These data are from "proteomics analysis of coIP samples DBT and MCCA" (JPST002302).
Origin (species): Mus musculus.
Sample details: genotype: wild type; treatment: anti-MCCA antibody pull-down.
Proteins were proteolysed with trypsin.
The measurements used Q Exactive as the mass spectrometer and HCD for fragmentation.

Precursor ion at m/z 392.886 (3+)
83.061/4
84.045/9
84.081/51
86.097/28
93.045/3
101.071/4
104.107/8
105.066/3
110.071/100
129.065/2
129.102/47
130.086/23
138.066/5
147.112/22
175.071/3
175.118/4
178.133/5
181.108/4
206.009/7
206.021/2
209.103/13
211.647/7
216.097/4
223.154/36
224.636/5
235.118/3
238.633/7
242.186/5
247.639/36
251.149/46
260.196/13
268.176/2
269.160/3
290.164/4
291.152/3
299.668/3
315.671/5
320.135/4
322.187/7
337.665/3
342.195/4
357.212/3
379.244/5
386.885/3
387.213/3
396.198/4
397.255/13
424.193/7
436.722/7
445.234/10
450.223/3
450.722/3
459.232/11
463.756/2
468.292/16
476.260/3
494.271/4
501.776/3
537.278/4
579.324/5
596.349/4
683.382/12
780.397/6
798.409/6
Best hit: HLKN(+0.98)SQAHLK
Chance of being right: 99%
Chemical formula: C51H85N17O15 | Bond coverage: 8 of 9
Peak annotations:
83.061/4 ?
84.045/9 imm. Q-NH3
84.081/51 imm. K-NH3
86.097/28 imm. L/I
93.045/3 ?
101.071/4 imm. Q
104.107/8 ?
105.066/3 ?
110.071/100 imm. H
129.065/2 ?
129.102/47 y1-H2O
130.086/23 y1-NH3
138.066/5 ?
147.112/22 y1
175.071/3 ?
175.118/4 ?
178.133/5 ?
181.108/4 int. AH-CO
206.009/7 ?
206.021/2 ?
209.103/13 int. AH
211.647/7 ?
216.097/4 int. SQ
223.154/36 a2
224.636/5 ?
235.118/3 ?
238.633/7 b4-H2O 2+
242.186/5 y2-H2O
247.639/36 b4 2+
251.149/46 b2
260.196/13 y2
268.176/2 ?
269.160/3 ?
290.164/4 y5-NH3 2+
291.152/3 b5 2+
299.668/3 ?
315.671/5 ?
320.135/4 ?
322.187/7 int. AHL
337.665/3 ?
342.195/4 y6 2+
357.212/3 int. LKN(+0.98)
379.244/5 b3
386.885/3 parent-H2O 3+
387.213/3 parent-NH3 3+
396.198/4 ?
397.255/13 y3
424.193/7 int. SQAH
436.722/7 ?
445.234/10 ?
450.223/3 b8-H2O 2+
450.722/3 b8-NH3 2+
459.232/11 b8 2+
463.756/2 y8 2+
468.292/16 y4
476.260/3 b4-H2O
494.271/4 b4
501.776/3 ?
537.278/4 ?
579.324/5 y5-NH3
596.349/4 y5
683.382/12 y6
780.397/6 b7
798.409/6 y7